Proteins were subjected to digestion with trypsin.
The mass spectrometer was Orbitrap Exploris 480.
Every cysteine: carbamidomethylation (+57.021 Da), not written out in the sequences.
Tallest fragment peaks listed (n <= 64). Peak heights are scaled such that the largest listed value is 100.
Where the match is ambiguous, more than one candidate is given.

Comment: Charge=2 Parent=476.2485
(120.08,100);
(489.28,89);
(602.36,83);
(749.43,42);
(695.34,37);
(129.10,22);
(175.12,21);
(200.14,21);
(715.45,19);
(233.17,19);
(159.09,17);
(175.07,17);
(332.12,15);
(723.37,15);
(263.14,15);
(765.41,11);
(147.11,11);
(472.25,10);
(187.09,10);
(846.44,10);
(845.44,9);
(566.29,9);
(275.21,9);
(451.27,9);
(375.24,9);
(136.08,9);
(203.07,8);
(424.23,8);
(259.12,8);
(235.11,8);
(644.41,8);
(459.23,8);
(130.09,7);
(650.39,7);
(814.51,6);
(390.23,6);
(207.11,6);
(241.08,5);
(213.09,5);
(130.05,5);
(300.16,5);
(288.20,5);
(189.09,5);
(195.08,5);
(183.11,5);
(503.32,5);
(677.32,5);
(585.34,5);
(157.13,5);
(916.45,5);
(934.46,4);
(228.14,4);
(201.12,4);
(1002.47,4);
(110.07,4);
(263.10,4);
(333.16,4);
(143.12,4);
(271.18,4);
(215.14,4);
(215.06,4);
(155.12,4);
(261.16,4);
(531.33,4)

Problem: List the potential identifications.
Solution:
1. DSFINSLR (confidence 99%)

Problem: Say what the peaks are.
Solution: immonium F = 120.08, a(2) = 175.07, y(1) = 175.12, internal-SL-H2O = 183.11, internal-IN-CO = 200.14, internal-SL = 201.12, b(2) = 203.07, internal-SF-CO = 207.11, internal-IN = 228.14, internal-FI-CO = 233.17, internal-SF = 235.11, internal-FI = 261.16, y(2)-NH3 = 271.18, y(2) = 288.20, b(3)-H2O = 332.12, y(3) = 375.24, y(4)-NH3 = 472.25, y(4) = 489.28, y(5)-NH3 = 585.34, y(5) = 602.36, y(6) = 749.43
Further peaks fit a co-eluting peptide: EEDTWDFIDKK (3+), giving y(1) = 147.11, y(2) = 275.21, y(3) = 390.23, y(4) = 503.32, y(5) = 650.39, y(6) = 765.41